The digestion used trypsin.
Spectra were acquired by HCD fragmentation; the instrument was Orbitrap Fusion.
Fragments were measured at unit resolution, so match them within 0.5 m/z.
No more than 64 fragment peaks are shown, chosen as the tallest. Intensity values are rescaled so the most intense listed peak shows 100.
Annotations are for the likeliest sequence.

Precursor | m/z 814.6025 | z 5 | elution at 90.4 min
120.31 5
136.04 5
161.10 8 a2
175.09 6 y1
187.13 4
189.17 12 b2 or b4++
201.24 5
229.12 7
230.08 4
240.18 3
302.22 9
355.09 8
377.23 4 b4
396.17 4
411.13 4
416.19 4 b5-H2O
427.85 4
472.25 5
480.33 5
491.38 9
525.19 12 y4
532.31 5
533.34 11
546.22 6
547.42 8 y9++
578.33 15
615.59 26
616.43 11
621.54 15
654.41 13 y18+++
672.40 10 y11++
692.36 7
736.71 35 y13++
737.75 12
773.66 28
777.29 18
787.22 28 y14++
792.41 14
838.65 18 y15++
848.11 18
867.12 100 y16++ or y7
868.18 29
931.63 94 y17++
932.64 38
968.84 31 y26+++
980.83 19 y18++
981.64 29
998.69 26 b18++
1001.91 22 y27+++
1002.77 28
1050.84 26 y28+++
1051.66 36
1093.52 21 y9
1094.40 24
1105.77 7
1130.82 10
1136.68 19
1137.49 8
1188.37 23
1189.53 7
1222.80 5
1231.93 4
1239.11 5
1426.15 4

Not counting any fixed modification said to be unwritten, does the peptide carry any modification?
Nope.

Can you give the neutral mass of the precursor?
Neutral mass = 5 × (m/z − 1.00728) = 4067.976 Da.

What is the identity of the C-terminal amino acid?
Arginine (R)

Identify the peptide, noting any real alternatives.
TSMGGTQQQFVEGVRMEEIVEGCTGALHILARDVHNR
Posterior probability: 99%